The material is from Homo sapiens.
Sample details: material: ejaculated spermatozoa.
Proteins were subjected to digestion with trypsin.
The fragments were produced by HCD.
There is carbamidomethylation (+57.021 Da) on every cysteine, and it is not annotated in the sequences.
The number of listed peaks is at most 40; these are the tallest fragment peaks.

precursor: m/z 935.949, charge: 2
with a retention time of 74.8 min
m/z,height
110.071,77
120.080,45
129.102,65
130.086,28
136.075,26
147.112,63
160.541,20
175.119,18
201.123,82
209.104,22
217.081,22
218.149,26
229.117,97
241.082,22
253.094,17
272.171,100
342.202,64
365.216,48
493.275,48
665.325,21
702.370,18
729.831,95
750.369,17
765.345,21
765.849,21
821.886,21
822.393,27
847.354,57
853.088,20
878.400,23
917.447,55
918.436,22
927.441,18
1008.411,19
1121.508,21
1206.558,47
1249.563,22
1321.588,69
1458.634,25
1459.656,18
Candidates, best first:
1) DILAHDNDNLQEQFAK (almost certain)
Mods: none
Calculated mass: 1869.8857 Da
Matched intensity: 70%
Source protein: Testis-specific gene 10 protein (TSGA10, Q9BZW7)
Protein positions: 348-363
Organism: Homo sapiens
Peak identities:
H immonium: 110.071
F immonium: 120.080
y(1)-H2O: 129.102
y(1)-NH3: 130.086
y(1): 147.112
a(2): 201.123
y(2): 218.149
b(2): 229.117
b(3): 342.202
y(3): 365.216
y(4): 493.275
b(6): 665.325
y(12)++: 729.831
y(6): 750.369
y(13)++: 765.345
y(13)++ isotope: 765.849
y(14)++: 821.886
y(14)++ isotope: 822.393
precursor-NH3++: 927.441
b(9): 1008.411
b(10): 1121.508
y(10): 1206.558
b(11): 1249.563
y(11): 1321.588
y(12): 1458.634